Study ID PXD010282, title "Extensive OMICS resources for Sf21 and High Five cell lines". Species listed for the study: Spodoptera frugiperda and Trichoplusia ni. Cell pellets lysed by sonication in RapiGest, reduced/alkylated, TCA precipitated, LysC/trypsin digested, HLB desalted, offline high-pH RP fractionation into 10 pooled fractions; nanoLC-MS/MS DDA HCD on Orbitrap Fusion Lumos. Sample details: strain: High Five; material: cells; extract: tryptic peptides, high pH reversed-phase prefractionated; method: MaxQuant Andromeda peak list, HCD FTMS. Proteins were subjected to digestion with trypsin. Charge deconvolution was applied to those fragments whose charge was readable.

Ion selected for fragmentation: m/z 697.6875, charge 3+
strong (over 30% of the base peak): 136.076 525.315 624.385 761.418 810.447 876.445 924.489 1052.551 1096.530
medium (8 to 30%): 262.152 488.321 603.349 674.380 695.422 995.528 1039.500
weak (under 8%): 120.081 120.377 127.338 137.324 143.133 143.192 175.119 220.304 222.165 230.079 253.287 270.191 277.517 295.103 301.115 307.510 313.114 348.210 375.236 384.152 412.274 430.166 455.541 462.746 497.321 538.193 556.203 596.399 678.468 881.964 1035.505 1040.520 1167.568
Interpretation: RLPSAVADNAGYDSADLISR
Reliability: firm, 99%
Elemental formula: C88H143N27O32 | Mass error: +0.7 ppm | Explained intensity: 87% | Bonds covered: 16 of 19 | Precursor neutral mass: 2090.041 Da | Residues whose order the peaks leave open: R1-L2, P3-A5
Ion assignments:
136.076  imm. Y
175.119  y1
230.079  DN internal
262.152  y2
270.191  b2
301.115  ADN internal
375.236  y3
462.746  b9^2
488.321  y4
497.321  a5
525.315  b5
603.349  y5
624.385  b6
674.380  y6
695.422  b7
761.418  y7
810.447  b8
876.445  y8
924.489  b9
995.528  b10
1039.500  y9
1052.551  b11
1096.530  y10
1167.568  y11